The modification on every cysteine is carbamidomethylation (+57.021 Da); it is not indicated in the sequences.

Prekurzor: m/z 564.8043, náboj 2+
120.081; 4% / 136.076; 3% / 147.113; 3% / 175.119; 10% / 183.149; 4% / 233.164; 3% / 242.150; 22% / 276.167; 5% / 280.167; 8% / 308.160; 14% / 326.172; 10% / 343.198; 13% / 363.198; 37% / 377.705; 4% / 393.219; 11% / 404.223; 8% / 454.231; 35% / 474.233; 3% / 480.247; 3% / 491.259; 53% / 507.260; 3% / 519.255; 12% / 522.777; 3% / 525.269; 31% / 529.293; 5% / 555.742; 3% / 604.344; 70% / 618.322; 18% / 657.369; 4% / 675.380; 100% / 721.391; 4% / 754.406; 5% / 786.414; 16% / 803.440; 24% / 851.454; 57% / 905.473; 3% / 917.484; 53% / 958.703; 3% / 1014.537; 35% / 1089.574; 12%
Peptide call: (pyro)-QTLQALQSTR (secure)
Modified residues: cyclisation to pyroglutamate on the N-terminus; Share of listed intensity explained: 65%; Bond coverage: 7 of 9; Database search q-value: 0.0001
Peaks accounted for: 675.380: y6; 604.344: y5; 491.259: y4; 363.198: y3; 454.231: b4; 525.269: b5; 803.440: y7; 242.150: int(LQ); 786.414: y7-NH3; 308.160: b3-H2O; 343.198: int(TLQ); 393.219: y7-H2O^2; 326.172: b3; 175.119: y1; 276.167: y2; 657.369: y6-H2O; 474.233: y4-NH3; 507.260: b5-H2O

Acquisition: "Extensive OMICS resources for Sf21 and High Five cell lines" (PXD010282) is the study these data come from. Organisms in this study: Spodoptera frugiperda and Trichoplusia ni. Conditions of this sample: strain: High Five; material: cells; extract: tryptic peptides, high pH reversed-phase prefractionated; method: MaxQuant Andromeda peak list, HCD FTMS. The digest was prepared with trypsin. Where isotope peaks gave a fragment's charge, it was converted to its singly charged m/z.